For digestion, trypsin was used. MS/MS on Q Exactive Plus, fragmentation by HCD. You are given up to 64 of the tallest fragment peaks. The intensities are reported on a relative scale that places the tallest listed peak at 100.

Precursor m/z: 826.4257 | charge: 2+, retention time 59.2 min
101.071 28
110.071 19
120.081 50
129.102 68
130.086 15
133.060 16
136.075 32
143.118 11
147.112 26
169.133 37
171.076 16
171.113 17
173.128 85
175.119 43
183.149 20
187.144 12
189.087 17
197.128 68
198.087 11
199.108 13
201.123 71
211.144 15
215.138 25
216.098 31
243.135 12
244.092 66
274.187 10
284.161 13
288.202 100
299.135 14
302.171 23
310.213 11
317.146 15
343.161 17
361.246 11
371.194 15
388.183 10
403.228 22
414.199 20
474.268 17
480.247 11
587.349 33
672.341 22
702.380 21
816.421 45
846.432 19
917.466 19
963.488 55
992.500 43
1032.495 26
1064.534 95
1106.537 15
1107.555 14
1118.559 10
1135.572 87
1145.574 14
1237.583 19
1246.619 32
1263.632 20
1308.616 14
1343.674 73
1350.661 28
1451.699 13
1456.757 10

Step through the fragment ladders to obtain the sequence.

For precursor m/z 826.4257 and charge 2+: neutral mass 1650.837 Da.

For the y series, read from the C-terminus and start from water plus a proton (19.018):
y1 175.119: +156.101 = R
y2 288.202: +113.083 = L/I
y3 403.228: +115.026 = D
y4 474.268: +71.040 = A
y5 587.349: +113.081 = L/I
y6 702.380: +115.031 = D
y7 816.421: +114.041 = N
y8 963.488: +147.067 = F
y9 1064.534: +101.046 = T
y10 1135.572: +71.038 = A
y11 1263.632: +128.060 = Q
y12 1350.661: +87.029 = S
y13 1451.699: +101.038 = T
Taking the last y ion from MH+ leaves 200.15 = an open gap

b series, read from the N-terminus, starting from a proton (1.007):
b2 201.123: +200.116 = a mass that would fit L/I + S, or T + V
b3 302.171: +101.048 = T

Combined: <200.116>TSQATFNDLADLR. These steps give only the mass of each gap. L = Leu or Ile.

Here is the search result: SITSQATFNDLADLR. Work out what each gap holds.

SI weighs 200.116, for the gap of 200.116.
Total: 1650.821 Da calculated, 1650.837 Da from the precursor.

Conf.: 0.90
Fragment annotation: 175.12 [y1+], 288.20 [y2+], 403.23 [y3+], 474.27 [y4+], 587.35 [y5+], 702.38 [y6+], 816.42 [y7+], 963.49 [y8+], 1064.53 [y9+], 1135.57 [y10+], 1263.63 [y11+], 1350.66 [y12+], 1451.70 [y13+], 201.12 [b2+], 302.17 [b3+], 284.16 [b3-H2O+], 371.19 [b4-H2O+], 173.13 [a2+], 171.08 [int(TS-H2O)], 187.14 [int(IT-CO)], 189.09 [int(TS)], 197.13 [int(IT-H2O)], 198.09 [int(SQ-H2O)], 215.14 [int(IT)], 216.10 [int(SQ)], 299.14 [int(TSQ-H2O)], 317.15 [int(TSQ)], 343.16 [int(NDL)], 388.18 [int(TSQA)], 414.20 [int(NDLA)], 101.07 [Q immonium], 120.08 [F immonium]